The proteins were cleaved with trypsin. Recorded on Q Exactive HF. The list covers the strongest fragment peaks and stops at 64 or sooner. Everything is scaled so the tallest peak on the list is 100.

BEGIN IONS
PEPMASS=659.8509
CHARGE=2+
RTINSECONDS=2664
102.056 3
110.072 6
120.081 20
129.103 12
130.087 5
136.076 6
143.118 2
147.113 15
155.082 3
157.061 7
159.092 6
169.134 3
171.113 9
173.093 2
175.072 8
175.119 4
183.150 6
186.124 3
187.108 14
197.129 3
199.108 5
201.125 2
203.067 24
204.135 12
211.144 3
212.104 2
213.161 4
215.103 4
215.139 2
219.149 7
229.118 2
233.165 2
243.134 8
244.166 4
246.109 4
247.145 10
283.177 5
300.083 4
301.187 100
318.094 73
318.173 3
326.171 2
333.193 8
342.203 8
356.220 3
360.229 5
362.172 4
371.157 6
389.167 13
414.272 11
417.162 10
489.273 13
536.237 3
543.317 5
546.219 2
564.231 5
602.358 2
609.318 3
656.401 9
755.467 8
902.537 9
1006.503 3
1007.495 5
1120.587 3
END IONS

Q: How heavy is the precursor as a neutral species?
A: 1317.687 Da, obtained as 2 × (m/z − 1.00728).

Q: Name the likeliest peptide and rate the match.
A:
1. SDDVFVLEIPGK	0.99

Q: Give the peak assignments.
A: imm E = 102.056 | imm F = 120.081 | y1-18 = 129.103 | y1-17 = 130.087 | y1 = 147.113 | internal-PG = 155.082 | a2 = 175.072 | internal-IP-28 = 183.150 | y2-18 = 186.124 | y2-17 = 187.108 | b2 = 203.067 | y2 = 204.135 | internal-IP = 211.144 | internal-VL = 213.161 | internal-DV = 215.103 | internal-LE-28 = 215.139 | internal-VF-28 = 219.149 | internal-LE = 243.134 | internal-VF = 247.145 | y3-18 = 283.177 | b3-18 = 300.083 | y3 = 301.187 | b3 = 318.094 | internal-VLE = 342.203 | internal-LEI = 356.220 | internal-FVL = 360.229 | internal-DVF = 362.172 | a4 = 389.167 | y4 = 414.272 | b4 = 417.162 | internal-FVLE = 489.273 | a5 = 536.237 | y5 = 543.317 | b5-18 = 546.219 | b5 = 564.231 | y6 = 656.401 | y7 = 755.467 | y8 = 902.537

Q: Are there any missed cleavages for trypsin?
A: Zero.

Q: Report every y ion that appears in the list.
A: y1, y2, y3, y4, y5, y6, y7 and y8.